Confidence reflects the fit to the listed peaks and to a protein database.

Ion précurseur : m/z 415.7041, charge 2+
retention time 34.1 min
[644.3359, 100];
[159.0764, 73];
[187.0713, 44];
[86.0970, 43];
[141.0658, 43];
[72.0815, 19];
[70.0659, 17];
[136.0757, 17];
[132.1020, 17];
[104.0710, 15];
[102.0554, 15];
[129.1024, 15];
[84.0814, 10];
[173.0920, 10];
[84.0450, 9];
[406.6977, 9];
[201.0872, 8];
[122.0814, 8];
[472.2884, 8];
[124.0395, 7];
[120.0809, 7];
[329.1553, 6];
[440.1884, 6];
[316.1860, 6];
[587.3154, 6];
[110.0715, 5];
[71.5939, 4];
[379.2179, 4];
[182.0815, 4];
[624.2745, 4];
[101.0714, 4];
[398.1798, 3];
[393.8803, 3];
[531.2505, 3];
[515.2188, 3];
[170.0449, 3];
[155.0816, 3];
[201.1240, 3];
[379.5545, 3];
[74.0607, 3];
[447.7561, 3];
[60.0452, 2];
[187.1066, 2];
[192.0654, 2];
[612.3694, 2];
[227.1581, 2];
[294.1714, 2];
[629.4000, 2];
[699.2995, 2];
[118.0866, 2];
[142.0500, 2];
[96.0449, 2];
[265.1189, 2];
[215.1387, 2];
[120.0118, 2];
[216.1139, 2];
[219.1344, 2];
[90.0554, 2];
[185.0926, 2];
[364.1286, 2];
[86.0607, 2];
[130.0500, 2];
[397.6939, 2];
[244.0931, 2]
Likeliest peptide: GEGDRPSL, 99%
Modifications: none
Chemical formula: C33H55N11O14
Share of listed intensity explained: 59%
Bond coverage: 6 of 7
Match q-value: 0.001
From protein: Gem-associated protein 5 (GEMIN5, Q8TEQ6)
Protein positions: 489-496
Measured neutral mass: 829.394 Da
Residues the ladder does not order: G1-E2
Peak annotations:
* 60.0452 = imm. S
* 70.0659 = imm. P
* 84.0450 = imm. E-H2O
* 86.0970 = imm. L/I
* 102.0554 = imm. E
* 132.1020 = y1
* 159.0764 = a2
* 185.0926 = internal PS
* 187.0713 = b2
* 201.1240 = y2-H2O
* 219.1344 = y2
* 244.0931 = b3
* 316.1860 = y3
* 329.1553 = internal GDR
* 406.6977 = p-H2O^2
* 472.2884 = y4
* 515.2188 = b5
* 587.3154 = y5
* 644.3359 = y6
* 699.2995 = b7

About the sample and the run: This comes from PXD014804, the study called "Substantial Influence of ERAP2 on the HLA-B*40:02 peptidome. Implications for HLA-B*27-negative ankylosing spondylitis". Sample source (organism): Homo sapiens. The sample: strain: HMy2.C1R transfected with HLA-B*40:02; material: B lymphoblastoid cells; extract: HLA class I-bound peptides (W6/32 immunoaffinity, acid elution). No protease was added before measurement. The instrument was Q Exactive, and the fragmentation method was HCD.